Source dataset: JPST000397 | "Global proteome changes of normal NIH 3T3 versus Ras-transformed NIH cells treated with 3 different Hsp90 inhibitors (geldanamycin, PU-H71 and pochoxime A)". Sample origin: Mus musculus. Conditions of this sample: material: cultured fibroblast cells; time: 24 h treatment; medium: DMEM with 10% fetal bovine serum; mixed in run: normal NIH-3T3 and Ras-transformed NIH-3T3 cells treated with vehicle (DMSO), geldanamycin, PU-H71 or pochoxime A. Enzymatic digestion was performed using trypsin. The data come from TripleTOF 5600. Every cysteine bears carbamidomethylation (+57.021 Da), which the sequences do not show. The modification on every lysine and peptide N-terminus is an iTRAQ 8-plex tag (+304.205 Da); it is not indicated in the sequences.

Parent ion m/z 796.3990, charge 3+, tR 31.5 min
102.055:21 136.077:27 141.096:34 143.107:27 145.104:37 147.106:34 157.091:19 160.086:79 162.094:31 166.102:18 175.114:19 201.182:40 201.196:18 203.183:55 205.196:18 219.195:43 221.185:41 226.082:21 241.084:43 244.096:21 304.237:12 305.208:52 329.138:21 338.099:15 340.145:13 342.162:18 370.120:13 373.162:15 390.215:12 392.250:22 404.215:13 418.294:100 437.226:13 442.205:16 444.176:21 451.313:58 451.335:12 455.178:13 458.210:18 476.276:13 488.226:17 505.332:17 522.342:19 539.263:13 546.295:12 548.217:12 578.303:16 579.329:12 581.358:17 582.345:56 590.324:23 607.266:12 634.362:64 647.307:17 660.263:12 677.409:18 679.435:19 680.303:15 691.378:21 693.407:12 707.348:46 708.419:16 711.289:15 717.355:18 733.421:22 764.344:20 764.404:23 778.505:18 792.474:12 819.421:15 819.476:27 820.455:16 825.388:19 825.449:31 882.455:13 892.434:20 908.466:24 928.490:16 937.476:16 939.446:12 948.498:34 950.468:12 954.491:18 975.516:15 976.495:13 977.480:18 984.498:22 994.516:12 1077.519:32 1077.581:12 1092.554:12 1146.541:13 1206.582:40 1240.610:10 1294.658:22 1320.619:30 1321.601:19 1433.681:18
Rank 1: LSEGQEEENLENEMK
Assignment confidence: almost certain
Formula: C85[13C]14H163N25[15N]2O38S
Monoisotopic mass: 2386.1783 Da
Precursor error: -1.3 ppm
Intensity explained: 22%
Order taken from the database: G4-E6, N12-M14
Labelled peaks: immonium E = 102.055 | y4-H2O++ = 404.215 | b1 = 418.294 | y1 = 451.313 | b2 = 505.332 | b3 = 634.362 | y8-NH3++ = 647.307 | y4 = 825.449 | y5-NH3 = 937.476 | b6 = 948.498 | y5 = 954.491 | b7 = 1077.519 | b8 = 1206.582 | b9 = 1320.619 | b10 = 1433.681